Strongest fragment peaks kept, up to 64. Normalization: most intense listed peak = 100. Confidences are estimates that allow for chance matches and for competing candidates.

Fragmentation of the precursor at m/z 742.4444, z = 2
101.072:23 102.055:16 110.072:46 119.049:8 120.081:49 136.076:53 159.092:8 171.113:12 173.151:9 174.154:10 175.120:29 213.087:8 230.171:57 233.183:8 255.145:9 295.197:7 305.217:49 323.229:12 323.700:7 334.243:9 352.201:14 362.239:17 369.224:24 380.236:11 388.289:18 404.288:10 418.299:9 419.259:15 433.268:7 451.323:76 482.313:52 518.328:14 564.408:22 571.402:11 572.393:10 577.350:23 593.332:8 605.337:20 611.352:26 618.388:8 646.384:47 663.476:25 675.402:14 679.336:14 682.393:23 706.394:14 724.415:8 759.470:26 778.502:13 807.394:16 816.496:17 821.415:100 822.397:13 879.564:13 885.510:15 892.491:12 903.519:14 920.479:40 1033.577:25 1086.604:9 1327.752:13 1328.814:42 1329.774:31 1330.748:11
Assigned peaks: y1+ = 451.323, y2+ = 564.408, y3+ = 663.476, y4+ = 778.502, y5+ = 879.564, b1+ = 362.239, b2+ = 419.259, b3+ = 605.337, b4+ = 706.394, b5+ = 821.415, b6+ = 920.479, b7+ = 1033.577, a1+ = 334.243, a3+ = 577.350, a6+ = 892.491, Imm-W = 159.092, intact tag = 305.217
Candidate peptides:
* [TMTpro]-GGWTDVLK[TMTpro] - 0.99
Mods: a TMTpro tag on the N-terminus and a TMTpro tag on K8
Chemical formula: C56[13C]14H112N12[15N]4O18
Monoisotopic mass: 1482.8692 Da
Bonds covered: 7 of 7
Protein match: Bcl-2-related ovarian killer protein (Bok, O35425)
Protein's organism: Mus musculus
Precursor neutral mass: 1482.874 Da
Stretches of unproven order: none
Likely co-fragmented peptide: [TMTpro]-VNQIGSVTEAIQAC[Carbamidomethyl]K[TMTpro], charge 3, m/z 742.75; its peaks: b2+ = 518.328, y2+ = 611.352, b3+ = 646.384, y3+ = 682.393, b4+ = 759.470, b5+ = 816.496

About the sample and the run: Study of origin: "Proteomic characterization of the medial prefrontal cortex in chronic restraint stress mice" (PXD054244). Sample origin: Mus musculus. Recorded for this sample: material: medial prefrontal cortex. Proteolysis: trypsin. These spectra were measured on Orbitrap Fusion Lumos.